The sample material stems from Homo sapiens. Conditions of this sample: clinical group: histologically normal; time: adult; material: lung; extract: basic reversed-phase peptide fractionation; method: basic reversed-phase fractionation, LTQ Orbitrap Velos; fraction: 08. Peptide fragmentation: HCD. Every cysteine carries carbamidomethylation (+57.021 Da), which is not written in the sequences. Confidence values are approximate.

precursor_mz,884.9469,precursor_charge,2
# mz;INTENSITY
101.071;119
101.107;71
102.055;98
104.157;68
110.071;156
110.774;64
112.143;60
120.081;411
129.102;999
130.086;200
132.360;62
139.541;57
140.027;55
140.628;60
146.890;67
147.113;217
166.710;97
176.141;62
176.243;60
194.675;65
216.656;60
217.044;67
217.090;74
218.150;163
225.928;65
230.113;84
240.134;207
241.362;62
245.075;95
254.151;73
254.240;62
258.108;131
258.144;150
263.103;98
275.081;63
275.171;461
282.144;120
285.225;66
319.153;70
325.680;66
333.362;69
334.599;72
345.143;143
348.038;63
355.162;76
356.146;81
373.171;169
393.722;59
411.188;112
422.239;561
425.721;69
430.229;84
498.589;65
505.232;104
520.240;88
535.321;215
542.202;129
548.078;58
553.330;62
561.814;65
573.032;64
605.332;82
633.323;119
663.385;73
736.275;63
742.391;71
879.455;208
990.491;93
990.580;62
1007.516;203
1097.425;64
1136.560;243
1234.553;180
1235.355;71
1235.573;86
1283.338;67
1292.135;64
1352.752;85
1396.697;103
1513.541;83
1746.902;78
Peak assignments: 147.113 = y1+; 218.150 = y2+; 275.171 = y3+; 422.239 = y4+; 535.321 = y5+; 663.385 = y6+; 879.455 = y8+; 1007.516 = y9+; 1136.560 = y10+; 258.144 = b2+; 373.171 = b3+; 520.240 = b4+; 633.323 = b5+; 1234.553 = b10+; 129.102 = y1-H2O+; 130.086 = y1-NH3+; 990.491 = y9-NH3+; 240.134 = b2-H2O+; 355.162 = b3-H2O+; 356.146 = b3-NH3+; 101.107 = a1+; 605.332 = a5+; 230.113 = int. EQ-CO; 245.075 = int. ED; 258.108 = int. EQ; 263.103 = int. DF; 345.143 = int. EQS; 505.232 = int. EDFL; 101.071 = immonium Q; 102.055 = immonium E; 120.081 = immonium F
Interpretation: KEDFLEQSEQLFGAK
How sure: confident
Modifications: none | Molecular formula: C79H121N19O27 | Precursor mass error: +6.4 ppm | Matched intensity: 63% | Bond coverage: 12 of 14 | Protein: Alpha-2-antiplasmin (SERPINF2, P08697) | Protein positions: 175-189 | Neutral mass: 1767.879 Da | Order not shown by the fragments: K1-E2, S8-E9